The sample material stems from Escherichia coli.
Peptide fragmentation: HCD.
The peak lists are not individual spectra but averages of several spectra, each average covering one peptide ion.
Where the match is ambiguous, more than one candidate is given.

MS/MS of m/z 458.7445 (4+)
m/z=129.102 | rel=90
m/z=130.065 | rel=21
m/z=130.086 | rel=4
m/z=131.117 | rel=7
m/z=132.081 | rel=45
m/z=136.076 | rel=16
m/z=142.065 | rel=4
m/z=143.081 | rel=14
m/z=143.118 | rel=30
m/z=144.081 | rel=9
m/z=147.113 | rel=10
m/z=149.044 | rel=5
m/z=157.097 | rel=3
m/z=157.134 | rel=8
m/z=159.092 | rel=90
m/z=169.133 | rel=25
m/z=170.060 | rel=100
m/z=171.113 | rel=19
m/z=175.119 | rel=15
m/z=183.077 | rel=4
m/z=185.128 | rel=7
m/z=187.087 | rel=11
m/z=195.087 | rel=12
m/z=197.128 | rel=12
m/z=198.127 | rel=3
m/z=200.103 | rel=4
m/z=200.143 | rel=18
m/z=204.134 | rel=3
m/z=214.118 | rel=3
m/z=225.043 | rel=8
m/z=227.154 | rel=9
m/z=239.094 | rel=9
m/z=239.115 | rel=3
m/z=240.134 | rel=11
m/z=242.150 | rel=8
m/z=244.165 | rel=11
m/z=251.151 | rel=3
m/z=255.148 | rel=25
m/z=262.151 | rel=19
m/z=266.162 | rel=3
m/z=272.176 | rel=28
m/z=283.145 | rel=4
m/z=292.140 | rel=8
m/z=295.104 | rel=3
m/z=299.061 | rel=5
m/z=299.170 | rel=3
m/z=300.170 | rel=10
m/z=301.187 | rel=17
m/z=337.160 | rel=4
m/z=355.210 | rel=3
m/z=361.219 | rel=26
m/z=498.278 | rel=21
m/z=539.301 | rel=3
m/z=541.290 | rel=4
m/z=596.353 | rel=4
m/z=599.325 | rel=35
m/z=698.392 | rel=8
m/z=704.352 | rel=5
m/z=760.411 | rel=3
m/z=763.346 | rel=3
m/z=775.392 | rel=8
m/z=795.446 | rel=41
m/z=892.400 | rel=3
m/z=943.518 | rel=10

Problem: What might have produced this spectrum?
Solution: WLAQHGSEKPVTHVSR
Assignment confidence: 0.99

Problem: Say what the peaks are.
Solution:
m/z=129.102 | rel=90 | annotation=unassigned
m/z=130.065 | rel=21 | annotation=unassigned
m/z=130.086 | rel=4 | annotation=unassigned
m/z=131.117 | rel=7 | annotation=unassigned
m/z=132.081 | rel=45 | annotation=unassigned
m/z=136.076 | rel=16 | annotation=unassigned
m/z=142.065 | rel=4 | annotation=unassigned
m/z=143.081 | rel=14 | annotation=unassigned
m/z=143.118 | rel=30 | annotation=unassigned
m/z=144.081 | rel=9 | annotation=unassigned
m/z=147.113 | rel=10 | annotation=unassigned
m/z=149.044 | rel=5 | annotation=unassigned
m/z=157.097 | rel=3 | annotation=unassigned
m/z=157.134 | rel=8 | annotation=unassigned
m/z=159.092 | rel=90 | annotation=imm(W)
m/z=169.133 | rel=25 | annotation=unassigned
m/z=170.060 | rel=100 | annotation=unassigned
m/z=171.113 | rel=19 | annotation=unassigned
m/z=175.119 | rel=15 | annotation=y1
m/z=183.077 | rel=4 | annotation=unassigned
m/z=185.128 | rel=7 | annotation=unassigned
m/z=187.087 | rel=11 | annotation=unassigned
m/z=195.087 | rel=12 | annotation=unassigned
m/z=197.128 | rel=12 | annotation=unassigned
m/z=198.127 | rel=3 | annotation=unassigned
m/z=200.103 | rel=4 | annotation=unassigned
m/z=200.143 | rel=18 | annotation=unassigned
m/z=204.134 | rel=3 | annotation=unassigned
m/z=214.118 | rel=3 | annotation=unassigned
m/z=225.043 | rel=8 | annotation=unassigned
m/z=227.154 | rel=9 | annotation=unassigned
m/z=239.094 | rel=9 | annotation=unassigned
m/z=239.115 | rel=3 | annotation=unassigned
m/z=240.134 | rel=11 | annotation=unassigned
m/z=242.150 | rel=8 | annotation=unassigned
m/z=244.165 | rel=11 | annotation=unassigned
m/z=251.151 | rel=3 | annotation=unassigned
m/z=255.148 | rel=25 | annotation=unassigned
m/z=262.151 | rel=19 | annotation=y2
m/z=266.162 | rel=3 | annotation=unassigned
m/z=272.176 | rel=28 | annotation=a2
m/z=283.145 | rel=4 | annotation=unassigned
m/z=292.140 | rel=8 | annotation=unassigned
m/z=295.104 | rel=3 | annotation=unassigned
m/z=299.061 | rel=5 | annotation=unassigned
m/z=299.170 | rel=3 | annotation=unassigned
m/z=300.170 | rel=10 | annotation=b2
m/z=301.187 | rel=17 | annotation=unassigned
m/z=337.160 | rel=4 | annotation=int(AQH)
m/z=355.210 | rel=3 | annotation=unassigned
m/z=361.219 | rel=26 | annotation=y3
m/z=498.278 | rel=21 | annotation=y4
m/z=539.301 | rel=3 | annotation=unassigned
m/z=541.290 | rel=4 | annotation=unassigned
m/z=596.353 | rel=4 | annotation=unassigned
m/z=599.325 | rel=35 | annotation=y5
m/z=698.392 | rel=8 | annotation=y6
m/z=704.352 | rel=5 | annotation=unassigned
m/z=760.411 | rel=3 | annotation=unassigned
m/z=763.346 | rel=3 | annotation=b7-NH3
m/z=775.392 | rel=8 | annotation=unassigned
m/z=795.446 | rel=41 | annotation=y7
m/z=892.400 | rel=3 | annotation=b8-NH3
m/z=943.518 | rel=10 | annotation=unassigned

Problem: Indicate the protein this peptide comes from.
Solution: Exodeoxyribonuclease 8 (recE, P15032), residues 131 to 146.